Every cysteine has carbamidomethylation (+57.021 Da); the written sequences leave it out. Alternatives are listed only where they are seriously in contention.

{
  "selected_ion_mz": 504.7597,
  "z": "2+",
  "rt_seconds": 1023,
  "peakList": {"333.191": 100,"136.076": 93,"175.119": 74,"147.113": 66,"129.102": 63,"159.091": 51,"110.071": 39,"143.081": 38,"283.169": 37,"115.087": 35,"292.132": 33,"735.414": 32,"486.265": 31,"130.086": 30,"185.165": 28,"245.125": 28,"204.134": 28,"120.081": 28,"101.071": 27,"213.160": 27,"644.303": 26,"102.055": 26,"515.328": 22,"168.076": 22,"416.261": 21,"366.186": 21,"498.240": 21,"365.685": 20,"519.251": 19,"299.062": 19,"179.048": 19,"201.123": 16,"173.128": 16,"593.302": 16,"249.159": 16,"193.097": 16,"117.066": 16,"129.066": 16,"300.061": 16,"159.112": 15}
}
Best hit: GSEGYVQIR (95%)
Formula: C43H69N13O15; Calculated monoisotopic mass: 1007.5036 Da; Precursor mass error: +1.2 ppm; Share of listed intensity explained: 25%; Neutral mass: 1007.505 Da; Residues whose order the peaks leave open: G1-E3, G4-Y5, Q7-I8
Annotated peaks: imm Q 101.071, imm E 102.055, a2 117.066, imm Y 136.076, y1 175.119, y3 416.261, y4 515.328, y6 735.414

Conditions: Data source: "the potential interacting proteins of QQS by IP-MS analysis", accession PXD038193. Species sampled: Arabidopsis thaliana. Experimental condition: material: anthers; time: flower stage 12-15; genotype: QQS overexpression (35S:QQS-Flag); extract: anti-FLAG immunoprecipitation. Digestion enzyme: trypsin. Instrument = LTQ; fragmentation = HCD.